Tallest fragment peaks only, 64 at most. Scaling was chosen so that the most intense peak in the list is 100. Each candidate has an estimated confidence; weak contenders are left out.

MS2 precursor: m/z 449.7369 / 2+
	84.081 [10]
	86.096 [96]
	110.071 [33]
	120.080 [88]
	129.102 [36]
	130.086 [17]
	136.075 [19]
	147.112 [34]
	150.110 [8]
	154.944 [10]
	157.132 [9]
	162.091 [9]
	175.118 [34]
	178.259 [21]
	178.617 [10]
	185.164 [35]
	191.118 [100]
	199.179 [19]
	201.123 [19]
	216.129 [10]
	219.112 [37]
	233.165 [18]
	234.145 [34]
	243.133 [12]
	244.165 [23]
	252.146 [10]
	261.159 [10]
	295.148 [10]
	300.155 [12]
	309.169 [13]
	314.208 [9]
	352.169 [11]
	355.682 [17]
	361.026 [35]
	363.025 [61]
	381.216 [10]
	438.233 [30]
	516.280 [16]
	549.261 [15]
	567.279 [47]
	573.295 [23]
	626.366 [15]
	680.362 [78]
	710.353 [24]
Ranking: {"AFIEGFSK": "99%"}
Mods: none; Calculated monoisotopic mass: 897.4596 Da; Cleavages seen: 6 of 7; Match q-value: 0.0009; Neutral mass: 897.459 Da; Stretches of unproven order: A1-F2
Ion assignments:
- 191.118: a2
- 86.096: imm(L/I)
- 120.080: imm(F)
- 680.362: y6
- 567.279: y5
- 219.112: b2
- 129.102: y1-H2O
- 147.112: y1
- 234.145: y2
- 438.233: y4
- 233.165: int FI-CO
- 130.086: y1-NH3
- 549.261: y5-H2O
- 243.133: int IE
- 300.155: int IEG
- 84.081: imm(K-NH3)
- 261.159: int FI
- 381.216: y3

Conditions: Conditions of this sample: organism: Saccharomyces cerevisiae. Protein digestion was performed with trypsin. Ion dissociation was performed by HCD.